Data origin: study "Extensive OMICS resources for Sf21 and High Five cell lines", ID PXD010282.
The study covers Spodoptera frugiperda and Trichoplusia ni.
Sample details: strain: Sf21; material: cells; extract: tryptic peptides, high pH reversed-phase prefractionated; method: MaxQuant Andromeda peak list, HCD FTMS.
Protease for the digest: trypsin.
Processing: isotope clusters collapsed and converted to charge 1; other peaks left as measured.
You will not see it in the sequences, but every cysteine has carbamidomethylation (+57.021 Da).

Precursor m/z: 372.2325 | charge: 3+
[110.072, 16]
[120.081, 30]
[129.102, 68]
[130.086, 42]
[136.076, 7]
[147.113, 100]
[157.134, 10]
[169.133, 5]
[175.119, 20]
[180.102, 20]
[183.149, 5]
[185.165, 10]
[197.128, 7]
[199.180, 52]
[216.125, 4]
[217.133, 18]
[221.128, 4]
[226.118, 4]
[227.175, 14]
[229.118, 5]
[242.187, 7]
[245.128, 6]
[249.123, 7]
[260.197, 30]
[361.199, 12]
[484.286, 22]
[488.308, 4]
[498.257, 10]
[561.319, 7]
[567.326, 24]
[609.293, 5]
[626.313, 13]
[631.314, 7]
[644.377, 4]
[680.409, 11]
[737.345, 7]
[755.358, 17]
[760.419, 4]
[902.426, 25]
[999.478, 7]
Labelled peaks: 147.113 [y1]; 260.197 [y2]; 760.419 [y7]; 242.187 [b2]; 129.102 [y1-H2O]; 130.086 [y1-NH3]; 169.133 [b3-H2O²⁺]
What it could be:
1) IKLDGSQLIK - 90%
Formula: C50H91N13O15
Calculated mass: 1113.6758 Da
Bonds covered: 4 of 9
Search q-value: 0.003
Protein: Small ribosomal subunit protein eS7 (RpS7, Q962S0)
Precursor neutral mass: 1113.676 Da